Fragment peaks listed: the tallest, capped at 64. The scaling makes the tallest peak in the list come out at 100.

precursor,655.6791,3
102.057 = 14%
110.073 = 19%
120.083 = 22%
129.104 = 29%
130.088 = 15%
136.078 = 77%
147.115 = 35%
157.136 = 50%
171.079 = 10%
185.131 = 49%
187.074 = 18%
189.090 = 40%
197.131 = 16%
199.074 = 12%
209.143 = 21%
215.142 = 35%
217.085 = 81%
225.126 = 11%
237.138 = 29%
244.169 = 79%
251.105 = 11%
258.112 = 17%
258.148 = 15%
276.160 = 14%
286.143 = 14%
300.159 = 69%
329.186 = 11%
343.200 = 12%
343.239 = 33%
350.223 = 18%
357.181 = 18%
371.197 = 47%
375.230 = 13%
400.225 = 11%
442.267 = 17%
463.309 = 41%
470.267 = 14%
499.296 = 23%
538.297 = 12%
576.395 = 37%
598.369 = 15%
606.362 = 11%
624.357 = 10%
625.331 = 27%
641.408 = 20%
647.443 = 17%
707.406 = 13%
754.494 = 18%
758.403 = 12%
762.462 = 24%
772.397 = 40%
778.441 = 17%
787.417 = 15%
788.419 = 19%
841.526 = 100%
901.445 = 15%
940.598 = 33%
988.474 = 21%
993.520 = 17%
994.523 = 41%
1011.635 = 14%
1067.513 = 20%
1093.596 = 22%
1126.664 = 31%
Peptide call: HVLILADTNSEFSYVEK 99%
PTMs: none
Molecular formula: C89H137N21O29
Monoisotopic mass: 1963.9891 Da
Explained intensity: 32%
Protein: Fe-S cluster assembly protein SufD (sufD, A0AAW9JWN3)
Organism: Carnobacterium maltaromaticum
Matched peaks: Imm-E = 102.057, Imm-H = 110.073, Imm-F = 120.083, y1-H2O+ = 129.104, y1-NH3+ = 130.088, Imm-Y = 136.078, y1+ = 147.115, a2+ = 209.143, b2+ = 237.138, y2-H2O+ = 258.148, y2+ = 276.160, b3+ = 350.223, y3+ = 375.230, b4+ = 463.309, y4+ = 538.297, b5+ = 576.395, y5+ = 625.331, b7+ = 762.462, y6+ = 772.397, y7+ = 901.445, y8+ = 988.474
Apparently also in the isolation window: LADAVSIQAVVPK [z=2] - b2+ = 185.131, y2+ = 244.169, b3+ = 300.159, y3+ = 343.239, b4+ = 371.197, b5+ = 470.267, y6+ = 641.408, y7+ = 754.494, y8+ = 841.526, y9+ = 940.598, y10+ = 1011.635, y11+ = 1126.664

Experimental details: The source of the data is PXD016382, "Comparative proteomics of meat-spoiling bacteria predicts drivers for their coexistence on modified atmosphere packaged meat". Sample conditions: material: bacterial cells; medium: meat simulation medium; time: exponential growth phase. The peptides come from proteins digested with trypsin. The spectra come from Q Exactive HF-X, and fragmentation was by HCD.